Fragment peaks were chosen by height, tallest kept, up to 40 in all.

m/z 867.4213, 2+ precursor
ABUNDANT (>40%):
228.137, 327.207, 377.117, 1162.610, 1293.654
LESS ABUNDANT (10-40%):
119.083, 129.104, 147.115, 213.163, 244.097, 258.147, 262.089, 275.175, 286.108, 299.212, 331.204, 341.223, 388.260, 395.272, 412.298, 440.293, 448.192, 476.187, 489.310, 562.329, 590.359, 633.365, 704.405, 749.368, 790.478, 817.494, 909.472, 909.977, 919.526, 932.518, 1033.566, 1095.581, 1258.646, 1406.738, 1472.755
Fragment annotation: 147.12 is y1; 562.33 is y5; 633.37 is y6; 704.41 is y7; 817.49 is y8; 932.52 is y9; 1095.58 is y10; 1258.65 is y11; 1472.76 is y13; 262.09 is b2; 377.12 is b3; 476.19 is b4; 129.10 is y1-H2O; 448.19 is a4
Peptide: TC(cam)DVYYDIAASQLSK
Est. probability: 99%
Formula: C75H116N18O27S
Explained intensity: 33%
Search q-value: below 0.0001
Precursor neutral mass: 1732.828 Da
Order not fixed by the main ion series: T1-C2, S11-S14

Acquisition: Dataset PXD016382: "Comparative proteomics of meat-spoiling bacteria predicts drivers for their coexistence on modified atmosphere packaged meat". Recorded for this sample: material: bacterial cells; medium: meat simulation medium; time: exponential growth phase. The peptides result from digestion with trypsin. Spectra from Q Exactive HF-X, fragmentation method HCD.